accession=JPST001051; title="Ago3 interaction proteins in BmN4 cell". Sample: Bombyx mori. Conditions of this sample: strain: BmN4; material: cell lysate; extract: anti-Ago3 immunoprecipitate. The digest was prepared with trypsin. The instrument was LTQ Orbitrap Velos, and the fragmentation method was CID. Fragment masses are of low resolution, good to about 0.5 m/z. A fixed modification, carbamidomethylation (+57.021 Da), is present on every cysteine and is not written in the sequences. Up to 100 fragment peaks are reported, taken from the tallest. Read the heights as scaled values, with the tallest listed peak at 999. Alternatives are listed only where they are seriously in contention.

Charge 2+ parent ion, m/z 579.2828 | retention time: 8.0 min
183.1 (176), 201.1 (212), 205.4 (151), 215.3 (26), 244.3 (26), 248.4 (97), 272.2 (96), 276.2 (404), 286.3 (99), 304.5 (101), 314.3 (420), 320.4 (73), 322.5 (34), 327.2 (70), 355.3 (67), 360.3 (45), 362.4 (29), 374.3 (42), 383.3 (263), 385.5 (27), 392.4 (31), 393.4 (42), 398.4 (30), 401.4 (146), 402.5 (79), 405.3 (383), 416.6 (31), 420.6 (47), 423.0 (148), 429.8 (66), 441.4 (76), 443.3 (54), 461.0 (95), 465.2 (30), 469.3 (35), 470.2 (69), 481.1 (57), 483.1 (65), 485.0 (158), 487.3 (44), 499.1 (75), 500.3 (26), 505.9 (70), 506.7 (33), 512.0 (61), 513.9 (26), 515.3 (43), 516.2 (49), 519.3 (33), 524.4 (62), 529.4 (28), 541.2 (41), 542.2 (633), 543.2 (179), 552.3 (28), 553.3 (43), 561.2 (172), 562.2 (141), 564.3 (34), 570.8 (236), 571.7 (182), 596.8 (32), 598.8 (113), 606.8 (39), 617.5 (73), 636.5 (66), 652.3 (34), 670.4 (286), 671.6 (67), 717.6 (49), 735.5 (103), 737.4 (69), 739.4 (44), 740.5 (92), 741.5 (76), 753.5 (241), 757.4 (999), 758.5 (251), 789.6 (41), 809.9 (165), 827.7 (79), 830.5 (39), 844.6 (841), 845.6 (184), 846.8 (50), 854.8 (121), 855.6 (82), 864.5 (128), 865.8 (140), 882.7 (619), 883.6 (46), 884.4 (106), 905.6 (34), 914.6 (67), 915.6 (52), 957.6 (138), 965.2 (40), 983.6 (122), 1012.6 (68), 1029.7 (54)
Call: [+42.0106]-SALSSQHETR [99%]
PTMs: acetylation on the N-terminus
Chemical formula: C46H76N16O19
Theoretical neutral mass: 1156.5473 Da
Bonds covered: 8 of 9
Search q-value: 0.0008
From protein: eIF-4F 25 kDa subunit (100037427, A1YVX2)
Residues: 2-11
Taxon: Bombyx mori
Observed mass: 1156.551 Da
Identified fragments: y2 276.2, y3 405.3, y4 542.2, y5 670.4, y6 757.4, y7 844.6, y7^2 423.0, y8 957.6, b2 201.1, b3 314.3, b4 401.4, b7 753.5, b8 882.7, b9 983.6, y4-H2O 524.4, y6-H2O 739.4, y6-NH3 740.5, b2-H2O 183.1, b4-H2O 383.3, b7-H2O 735.5, b8-H2O 864.5, a3 286.3, y4 M+1 543.2, y6 M+1 758.5, y7 M+1 845.6, b8 M+1 883.6